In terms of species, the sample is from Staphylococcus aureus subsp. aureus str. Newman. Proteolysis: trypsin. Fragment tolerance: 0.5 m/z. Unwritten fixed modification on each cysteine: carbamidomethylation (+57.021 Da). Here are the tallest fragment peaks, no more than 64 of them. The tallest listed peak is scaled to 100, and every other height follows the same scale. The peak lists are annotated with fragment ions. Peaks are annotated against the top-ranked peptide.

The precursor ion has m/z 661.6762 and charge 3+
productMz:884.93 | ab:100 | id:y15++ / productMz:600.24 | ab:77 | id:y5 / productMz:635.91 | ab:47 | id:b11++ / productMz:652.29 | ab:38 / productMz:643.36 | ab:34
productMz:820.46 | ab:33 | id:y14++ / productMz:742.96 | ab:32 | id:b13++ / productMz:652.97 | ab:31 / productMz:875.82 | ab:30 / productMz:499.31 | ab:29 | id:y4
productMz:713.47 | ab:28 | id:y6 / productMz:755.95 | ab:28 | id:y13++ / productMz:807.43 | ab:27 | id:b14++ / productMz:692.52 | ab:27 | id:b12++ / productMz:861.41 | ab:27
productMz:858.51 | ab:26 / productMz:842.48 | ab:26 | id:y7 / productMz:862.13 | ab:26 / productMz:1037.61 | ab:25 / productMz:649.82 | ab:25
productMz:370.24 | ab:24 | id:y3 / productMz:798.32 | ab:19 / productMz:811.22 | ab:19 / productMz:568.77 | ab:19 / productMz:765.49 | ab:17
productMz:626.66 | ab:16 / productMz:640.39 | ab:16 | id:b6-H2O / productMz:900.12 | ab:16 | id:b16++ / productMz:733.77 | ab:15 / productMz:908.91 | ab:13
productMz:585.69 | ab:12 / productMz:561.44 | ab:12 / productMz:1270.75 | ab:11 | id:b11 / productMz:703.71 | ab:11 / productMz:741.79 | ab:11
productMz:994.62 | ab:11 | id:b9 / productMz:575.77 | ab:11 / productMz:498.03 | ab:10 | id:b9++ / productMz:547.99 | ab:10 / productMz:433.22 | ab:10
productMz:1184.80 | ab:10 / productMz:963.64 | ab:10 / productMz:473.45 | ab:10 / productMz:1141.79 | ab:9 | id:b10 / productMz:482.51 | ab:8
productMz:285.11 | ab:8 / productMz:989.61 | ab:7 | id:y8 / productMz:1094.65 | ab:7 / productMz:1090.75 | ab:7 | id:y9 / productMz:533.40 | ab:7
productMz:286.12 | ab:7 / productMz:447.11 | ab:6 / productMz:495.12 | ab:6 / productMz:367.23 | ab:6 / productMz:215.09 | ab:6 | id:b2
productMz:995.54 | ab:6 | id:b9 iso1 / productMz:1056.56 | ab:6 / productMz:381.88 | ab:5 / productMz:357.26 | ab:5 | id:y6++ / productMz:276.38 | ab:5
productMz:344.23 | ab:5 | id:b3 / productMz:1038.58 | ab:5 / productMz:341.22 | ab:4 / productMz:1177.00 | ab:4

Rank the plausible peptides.
TLEEGQK(+8.01)VTFEITEGQR(+10.01)
Confidence in the match: 0.99

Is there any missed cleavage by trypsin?
None present.

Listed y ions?
y3, y4, y5, y6, y7, y8, y9, y13, y14 and y15.